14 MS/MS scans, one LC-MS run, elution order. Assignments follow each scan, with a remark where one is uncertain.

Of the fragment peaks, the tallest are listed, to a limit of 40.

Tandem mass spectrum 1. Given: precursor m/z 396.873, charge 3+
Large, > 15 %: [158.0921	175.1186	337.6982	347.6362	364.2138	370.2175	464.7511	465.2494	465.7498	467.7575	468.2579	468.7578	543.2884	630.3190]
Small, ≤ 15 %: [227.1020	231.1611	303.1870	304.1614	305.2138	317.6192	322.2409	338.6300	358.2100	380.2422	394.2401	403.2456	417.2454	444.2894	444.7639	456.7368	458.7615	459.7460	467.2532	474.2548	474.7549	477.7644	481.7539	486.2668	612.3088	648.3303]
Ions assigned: 158.0921 = y1-NH3; 175.1186 = y1; 231.1611 = b1 2+; 303.1870 = b3 2+; 304.1614 = y2; 305.2138 = intact tag; 337.6982 = b4-H3PO4 2+; 364.2138 = p-H3PO4 3+; 394.2401 = b5-H3PO4 2+; 417.2454 = y3; 458.7615 = b6-H3PO4 2+; 486.2668 = y4-H3PO4; 543.2884 = y5-H3PO4; 630.3190 = y6-H3PO4
Matches: {"(tmtpro)-RSGS(ph)LER": "secure, 99%"}
PTMs: a TMTpro tag on the N-terminus and phosphorylation on S4
Share of listed intensity explained: 51%

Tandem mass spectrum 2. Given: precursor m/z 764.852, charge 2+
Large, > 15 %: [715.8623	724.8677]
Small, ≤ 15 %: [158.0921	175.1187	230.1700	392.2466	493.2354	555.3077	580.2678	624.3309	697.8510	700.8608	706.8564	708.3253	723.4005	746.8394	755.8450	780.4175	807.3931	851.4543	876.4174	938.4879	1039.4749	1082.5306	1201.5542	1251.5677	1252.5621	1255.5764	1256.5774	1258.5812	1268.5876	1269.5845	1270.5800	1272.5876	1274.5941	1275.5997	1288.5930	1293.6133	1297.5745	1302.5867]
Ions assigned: 158.0921 = y1-NH3; 175.1187 = y1; 392.2466 = b1; 493.2354 = y5; 555.3077 = b2; 580.2678 = y6; 624.3309 = b3-H3PO4; 708.3253 = y8; 715.8623 = p-H3PO4 2+; 723.4005 = b4-H3PO4; 755.8450 = p-H2O 2+; 780.4175 = b5-H3PO4; 807.3931 = y9; 851.4543 = b6-H3PO4; 876.4174 = y10-H3PO4; 938.4879 = b7-H3PO4; 1039.4749 = y11-H3PO4
Matches: {"(tmtpro)-SYS(ph)VGASGSSSR": "secure, 99%"}
PTMs: a TMTpro tag on the N-terminus and phosphorylation on S3
Share of listed intensity explained: 59%
Source protein: Cleavage and polyadenylation specificity factor subunit 7 (CPSF7, Q8N684)
Location: 407-418

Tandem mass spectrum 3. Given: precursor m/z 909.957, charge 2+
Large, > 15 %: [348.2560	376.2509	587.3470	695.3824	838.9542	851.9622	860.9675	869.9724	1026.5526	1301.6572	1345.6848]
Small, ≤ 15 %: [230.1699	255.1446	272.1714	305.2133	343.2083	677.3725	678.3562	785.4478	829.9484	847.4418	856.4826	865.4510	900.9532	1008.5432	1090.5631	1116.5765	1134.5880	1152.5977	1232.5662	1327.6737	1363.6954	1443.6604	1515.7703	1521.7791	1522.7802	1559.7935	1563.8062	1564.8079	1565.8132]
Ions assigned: 255.1446 = y2-NH3; 272.1714 = y2; 305.2133 = intact tag; 343.2083 = y3; 348.2560 = a1; 376.2509 = b1; 587.3470 = b3; 677.3725 = y7-H2O; 678.3562 = y7-NH3; 695.3824 = y7; 785.4478 = b5; 856.4826 = b6; 860.9675 = p-H3PO4 2+; 865.4510 = y9-H3PO4; 900.9532 = p-H2O 2+; 1026.5526 = b8-H3PO4; 1134.5880 = y12-H3PO4; 1232.5662 = y12; 1345.6848 = y14-H3PO4; 1443.6604 = y14
Matches: {"(tmtpro)-APNPTATS(ph)PPASAPR": "probable, 95%", "(tmtpro)-APNPTAT(ph)SPPASAPR": "outside chance, 5%"}
PTMs: a TMTpro tag on the N-terminus and phosphorylation on S8
Share of listed intensity explained: 68%
Source protein: Coiled-coil domain-containing protein 71 (CCDC71, Q8IV32)
Location: 90-104

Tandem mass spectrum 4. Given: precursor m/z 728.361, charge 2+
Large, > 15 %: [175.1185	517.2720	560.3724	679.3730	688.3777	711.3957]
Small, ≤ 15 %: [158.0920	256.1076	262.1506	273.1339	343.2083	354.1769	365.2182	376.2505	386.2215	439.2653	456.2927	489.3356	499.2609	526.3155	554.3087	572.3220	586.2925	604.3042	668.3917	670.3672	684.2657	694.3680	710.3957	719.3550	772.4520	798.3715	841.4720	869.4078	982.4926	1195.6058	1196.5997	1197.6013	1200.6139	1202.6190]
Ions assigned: 158.0920 = y1-NH3; 175.1185 = y1; 262.1506 = y2; 376.2505 = b1; 489.3356 = b2; 499.2609 = y5-H2O; 517.2720 = y5; 560.3724 = b3; 586.2925 = y6-H3PO4; 679.3730 = p-H3PO4 2+; 684.2657 = y6; 719.3550 = p-H2O 2+; 772.4520 = b5; 798.3715 = y8-H3PO4; 841.4720 = b6-H3PO4; 869.4078 = y9-H3PO4; 982.4926 = y10-H3PO4
Matches: {"(tmtpro)-ALAPDS(ph)PSASR": "secure, 99%"}
PTMs: a TMTpro tag on the N-terminus and phosphorylation on S6
Share of listed intensity explained: 57%
Source protein: Protein FAM149A (FAM149A, A5PLN7)
Location: 57-67

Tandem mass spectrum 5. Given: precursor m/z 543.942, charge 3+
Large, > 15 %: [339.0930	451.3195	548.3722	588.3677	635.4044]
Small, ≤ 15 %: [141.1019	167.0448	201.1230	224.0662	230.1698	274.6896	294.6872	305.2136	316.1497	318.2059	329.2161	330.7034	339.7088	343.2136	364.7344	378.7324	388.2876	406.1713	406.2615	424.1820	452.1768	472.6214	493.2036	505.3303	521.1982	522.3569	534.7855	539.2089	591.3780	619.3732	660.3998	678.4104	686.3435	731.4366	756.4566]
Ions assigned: 305.2136 = intact tag; 339.7088 = y4-H3PO4 2+; 406.2615 = b1; 451.3195 = y1; 505.3303 = b2; 522.3569 = y2; 588.3677 = b3-H3PO4; 591.3780 = y3-H3PO4; 678.4104 = y4-H3PO4; 686.3435 = b3; 756.4566 = b5-H3PO4
Matches: {"(tmtpro)-TVT(ph)PASS(ph)AK(tmtpro)": "probable, 85%", "(tmtpro)-TVT(ph)PAS(ph)SAK(tmtpro)": "outside chance, 15%"}
PTMs: a TMTpro tag on the N-terminus, phosphorylation on T3, phosphorylation on S7 and a TMTpro tag on K9
Share of listed intensity explained: 23%
Source protein: Dihydropyrimidinase-related protein 2 (DPYSL2, Q16555)
Location: 512-520

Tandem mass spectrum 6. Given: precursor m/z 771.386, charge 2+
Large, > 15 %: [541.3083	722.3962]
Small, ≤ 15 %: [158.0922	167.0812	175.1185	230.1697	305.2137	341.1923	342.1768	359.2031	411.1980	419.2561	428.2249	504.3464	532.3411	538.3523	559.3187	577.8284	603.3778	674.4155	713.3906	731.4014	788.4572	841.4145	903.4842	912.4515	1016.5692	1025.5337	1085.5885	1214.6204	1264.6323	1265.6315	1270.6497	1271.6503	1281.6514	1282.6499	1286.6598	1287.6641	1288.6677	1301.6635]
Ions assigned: 158.0922 = y1-NH3; 175.1185 = y1; 305.2137 = intact tag; 341.1923 = y3-H2O; 342.1768 = y3-NH3; 359.2031 = y3; 419.2561 = b1; 428.2249 = y4-H3PO4; 504.3464 = a2; 532.3411 = b2; 541.3083 = y5-H3PO4; 603.3778 = b3; 674.4155 = b4; 722.3962 = p-H3PO4 2+; 788.4572 = b5; 841.4145 = y8-H3PO4; 903.4842 = b6; 912.4515 = y9-H3PO4; 1016.5692 = b7; 1025.5337 = y10-H3PO4; 1085.5885 = b8-H3PO4
Matches: {"(tmtpro)-NLAANDLS(ph)PSR": "secure, 99%"}
PTMs: a TMTpro tag on the N-terminus and phosphorylation on S8
Share of listed intensity explained: 72%
Source protein: 5-cytosine rRNA methyltransferase NSUN4 (NSUN4, Q96CB9)
Location: 199-209

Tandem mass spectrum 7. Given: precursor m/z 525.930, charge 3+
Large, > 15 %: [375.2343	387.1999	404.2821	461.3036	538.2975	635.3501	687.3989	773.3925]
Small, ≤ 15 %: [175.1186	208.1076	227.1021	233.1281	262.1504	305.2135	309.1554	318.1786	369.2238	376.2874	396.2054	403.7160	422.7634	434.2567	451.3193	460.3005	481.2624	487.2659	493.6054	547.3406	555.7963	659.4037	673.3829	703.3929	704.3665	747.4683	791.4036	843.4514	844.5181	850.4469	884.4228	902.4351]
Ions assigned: 175.1186 = y1; 227.1021 = internal PE; 262.1504 = y2; 305.2135 = intact tag; 318.1786 = y5 2+; 375.2343 = y3; 376.2874 = a1; 396.2054 = y7-H3PO4 2+; 404.2821 = b1; 461.3036 = b2; 538.2975 = y4; 635.3501 = y5; 659.4037 = a4; 687.3989 = b4; 704.3665 = y6-H3PO4; 791.4036 = y7-H3PO4; 843.4514 = b6-H3PO4
Matches: {"(tmtpro)-VGPESS(ph)PYLSR": "probable, 95%", "(tmtpro)-VGPES(ph)SPYLSR": "outside chance, 5%"}
PTMs: a TMTpro tag on the N-terminus and phosphorylation on S6
Share of listed intensity explained: 58%
Source protein: PDZ domain-containing protein 4 (PDZD4, Q76G19)
Location: 559-569

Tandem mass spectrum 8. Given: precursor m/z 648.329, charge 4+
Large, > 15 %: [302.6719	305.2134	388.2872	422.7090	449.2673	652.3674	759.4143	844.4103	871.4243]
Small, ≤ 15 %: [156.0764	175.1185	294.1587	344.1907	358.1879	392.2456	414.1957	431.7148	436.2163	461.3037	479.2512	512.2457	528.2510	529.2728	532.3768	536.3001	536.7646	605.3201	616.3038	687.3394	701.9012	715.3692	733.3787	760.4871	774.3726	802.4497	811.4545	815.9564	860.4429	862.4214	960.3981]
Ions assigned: 175.1185 = y1; 305.2134 = intact tag; 392.2456 = b1; 436.2163 = y8 2+; 449.2673 = b2; 512.2457 = y4-NH3; 529.2728 = y4; 532.3768 = internal VK(tmtpro); 536.3001 = b3; 605.3201 = b4-H3PO4; 616.3038 = y5; 652.3674 = y9 2+; 687.3394 = y6; 701.9012 = y10 2+; 733.3787 = b5-H3PO4; 759.4143 = y11 2+; 760.4871 = internal LDVK(tmtpro); 774.3726 = y7; 811.4545 = b10-H3PO4 2+; 815.9564 = y12 2+; 860.4429 = b10 2+; 862.4214 = b6-H3PO4; 871.4243 = y8; 960.3981 = b6
Matches: {"(tmtpro)-SGSS(ph)QELDVK(tmtpro)PSASPQER": "probable, 95%"}
PTMs: a TMTpro tag on the N-terminus, phosphorylation on S4 and a TMTpro tag on K10
Share of listed intensity explained: 65%
Source protein: Serine/arginine repetitive matrix protein 2 (SRRM2, Q9UQ35)
Location: 1539-1556

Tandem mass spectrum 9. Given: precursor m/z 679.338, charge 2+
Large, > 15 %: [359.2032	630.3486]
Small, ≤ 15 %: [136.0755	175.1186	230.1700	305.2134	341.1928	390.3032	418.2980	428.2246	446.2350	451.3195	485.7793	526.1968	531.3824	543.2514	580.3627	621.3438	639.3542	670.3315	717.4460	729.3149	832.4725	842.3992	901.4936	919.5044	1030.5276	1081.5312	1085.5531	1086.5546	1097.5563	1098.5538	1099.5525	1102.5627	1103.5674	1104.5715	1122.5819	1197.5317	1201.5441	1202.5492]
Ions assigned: 175.1186 = y1; 305.2134 = intact tag; 341.1928 = y3-H2O; 359.2032 = y3; 390.3032 = a1; 418.2980 = b1; 428.2246 = y4-H3PO4; 526.1968 = y4; 531.3824 = b2; 543.2514 = y5-H3PO4; 630.3486 = p-H3PO4 2+; 670.3315 = p-H2O 2+; 717.4460 = b4; 729.3149 = y7-H3PO4; 832.4725 = b5; 842.3992 = y8-H3PO4; 901.4936 = b6-H3PO4
Matches: {"(tmtpro)-IIGEDS(ph)PSR": "probable, 95%"}
PTMs: a TMTpro tag on the N-terminus and phosphorylation on S6
Share of listed intensity explained: 67%
Source protein: Nuclear receptor corepressor 2 (NCOR2, Q9Y618)
Location: 1246-1254

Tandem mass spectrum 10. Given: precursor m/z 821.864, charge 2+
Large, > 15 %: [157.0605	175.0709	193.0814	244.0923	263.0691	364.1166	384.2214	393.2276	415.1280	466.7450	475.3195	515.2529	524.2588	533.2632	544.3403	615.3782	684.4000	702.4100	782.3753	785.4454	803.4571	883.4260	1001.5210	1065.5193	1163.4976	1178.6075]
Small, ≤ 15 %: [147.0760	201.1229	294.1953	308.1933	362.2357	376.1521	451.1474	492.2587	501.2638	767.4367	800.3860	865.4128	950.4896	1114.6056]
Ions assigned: 175.0709 = y2-H2O; 193.0814 = y2; 201.1229 = internal LS; 263.0691 = internal M(ox)D; 362.2357 = b1; 364.1166 = internal TM(ox)D; 376.1521 = internal M(ox)DL; 451.1474 = internal STM(ox)D; 475.3195 = b2; 544.3403 = b3-H3PO4; 615.3782 = b4-H3PO4; 702.4100 = b5-H3PO4; 782.3753 = b5-H2O; 800.3860 = b5; 803.4571 = b6-H3PO4; 883.4260 = b6-H2O; 950.4896 = b7-H3PO4; 1065.5193 = b8-H3PO4; 1163.4976 = b8; 1178.6075 = b9-H3PO4
Matches: {"(tmtpro)-GLS(ph)ASTM(ox)DLSSSS": "secure, 99%"}
PTMs: a TMTpro tag on the N-terminus, phosphorylation on S3 and oxidation on M7
Share of listed intensity explained: 57%
Source protein: Kinesin light chain 4 (KLC4, Q9NSK0)
Location: 607-619

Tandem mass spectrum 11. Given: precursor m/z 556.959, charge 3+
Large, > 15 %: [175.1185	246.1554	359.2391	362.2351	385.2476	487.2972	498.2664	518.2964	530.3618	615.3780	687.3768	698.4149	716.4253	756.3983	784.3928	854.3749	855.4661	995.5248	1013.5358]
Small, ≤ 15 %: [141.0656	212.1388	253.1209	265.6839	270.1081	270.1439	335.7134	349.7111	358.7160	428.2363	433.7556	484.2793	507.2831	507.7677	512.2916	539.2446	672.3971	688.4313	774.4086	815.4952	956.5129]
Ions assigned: 175.1185 = y1; 246.1554 = y2; 359.2391 = y3; 362.2351 = b1; 428.2363 = y8-H3PO4 2+; 487.2972 = y4; 530.3618 = a3; 615.3780 = b4; 687.3768 = y6; 688.4313 = a5; 698.4149 = b5-H2O; 716.4253 = b5; 756.3983 = y7-H3PO4; 815.4952 = b6; 854.3749 = y7; 855.4661 = y8-H3PO4; 956.5129 = y9-H3PO4; 1013.5358 = y10-H3PO4
Matches: {"(tmtpro)-GPVGTVS(ph)EAQLAR": "secure, 99%"}
PTMs: a TMTpro tag on the N-terminus and phosphorylation on S7
Share of listed intensity explained: 70%
Source protein: Myoferlin (MYOF, Q9NZM1)
Location: 168-180

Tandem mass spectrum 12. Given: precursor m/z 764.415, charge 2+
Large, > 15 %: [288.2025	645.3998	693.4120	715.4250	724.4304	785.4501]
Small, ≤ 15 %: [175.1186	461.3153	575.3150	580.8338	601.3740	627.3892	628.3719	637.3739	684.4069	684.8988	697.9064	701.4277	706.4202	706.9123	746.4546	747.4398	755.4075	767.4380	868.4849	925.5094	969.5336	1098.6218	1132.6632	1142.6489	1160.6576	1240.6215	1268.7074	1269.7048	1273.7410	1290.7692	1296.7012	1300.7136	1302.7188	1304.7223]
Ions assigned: 175.1186 = y1; 288.2025 = y2; 461.3153 = b1; 575.3150 = y5; 628.3719 = b9-H3PO4 2+; 645.3998 = b3-H3PO4; 715.4250 = p-H3PO4 2+; 755.4075 = p-H2O 2+; 767.4380 = y7-H2O; 785.4501 = y7; 868.4849 = y8-H3PO4; 969.5336 = y9-H3PO4; 1142.6489 = b8-H3PO4; 1240.6215 = b8
Matches: {"(tmtpro)-RTT(ph)PLSAEIR": "secure, 98%"}
PTMs: a TMTpro tag on the N-terminus and phosphorylation on T3
Share of listed intensity explained: 59%
Source protein: Autism susceptibility gene 2 protein (AUTS2, Q8WXX7)
Location: 1236-1245

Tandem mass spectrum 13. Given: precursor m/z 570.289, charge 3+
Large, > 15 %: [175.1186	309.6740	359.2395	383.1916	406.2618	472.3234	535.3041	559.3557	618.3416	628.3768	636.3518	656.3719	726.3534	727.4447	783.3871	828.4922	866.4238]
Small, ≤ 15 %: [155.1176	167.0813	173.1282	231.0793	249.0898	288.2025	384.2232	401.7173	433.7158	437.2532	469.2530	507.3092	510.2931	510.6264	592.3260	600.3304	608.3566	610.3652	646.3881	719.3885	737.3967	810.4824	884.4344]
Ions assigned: 175.1186 = y1; 231.0793 = internal TM(ox)-H2O; 249.0898 = internal TM(ox); 288.2025 = y2; 359.2395 = y3; 406.2618 = b1; 472.3234 = y4; 507.3092 = a2; 535.3041 = b2; 559.3557 = y5; 608.3566 = a3; 618.3416 = b3-H2O; 628.3768 = y6-H3PO4; 636.3518 = b3; 719.3885 = b4-CH4SO; 726.3534 = y6; 727.4447 = y7-H3PO4; 783.3871 = b4; 828.4922 = y8-H3PO4; 866.4238 = b5-H2O; 884.4344 = b5
Matches: {"(tmtpro)-TETM(ox)TVS(ph)SLAIR": "probable, 95%"}
PTMs: a TMTpro tag on the N-terminus, oxidation on M4 and phosphorylation on S7
Share of listed intensity explained: 76%
Source protein: Band 4.1-like protein 1 (EPB41L1, Q9H4G0)
Location: 697-708

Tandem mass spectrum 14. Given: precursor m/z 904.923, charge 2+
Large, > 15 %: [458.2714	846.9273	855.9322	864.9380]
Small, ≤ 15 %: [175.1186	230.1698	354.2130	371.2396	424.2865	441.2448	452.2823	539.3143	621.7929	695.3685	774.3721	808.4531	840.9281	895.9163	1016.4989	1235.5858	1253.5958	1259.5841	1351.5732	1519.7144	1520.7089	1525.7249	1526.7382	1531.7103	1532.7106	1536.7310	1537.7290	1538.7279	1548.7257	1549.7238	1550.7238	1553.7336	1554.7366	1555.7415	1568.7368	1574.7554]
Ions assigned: 175.1186 = y1; 354.2130 = y3-NH3; 371.2396 = y3; 424.2865 = a1; 441.2448 = y4-NH3; 452.2823 = b1; 458.2714 = y4; 539.3143 = b2; 695.3685 = b4-H3PO4; 774.3721 = y7; 808.4531 = b5-H3PO4; 855.9322 = p-H3PO4 2+; 895.9163 = p-H2O 2+; 1016.4989 = y9; 1253.5958 = b9-H3PO4; 1259.5841 = y12-H3PO4; 1351.5732 = b9
Matches: {"(tmtpro)-FSSS(ph)IENSDSPVR": "favoured, 65%", "(tmtpro)-FSS(ph)SIENSDSPVR": "outside chance, 30%"}
Source protein: Supervillin (SVIL, O95425)
Location: 911-923

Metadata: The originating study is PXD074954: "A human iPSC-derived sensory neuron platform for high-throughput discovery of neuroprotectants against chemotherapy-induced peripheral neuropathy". The sample derives from Homo sapiens. The sample: run type: fraction series; extract: Fe-NTA phosphopeptide enrichment; fraction: 23. Protein cleavage by trypsin. Instrument = Orbitrap Ascend; fragmentation = HCD.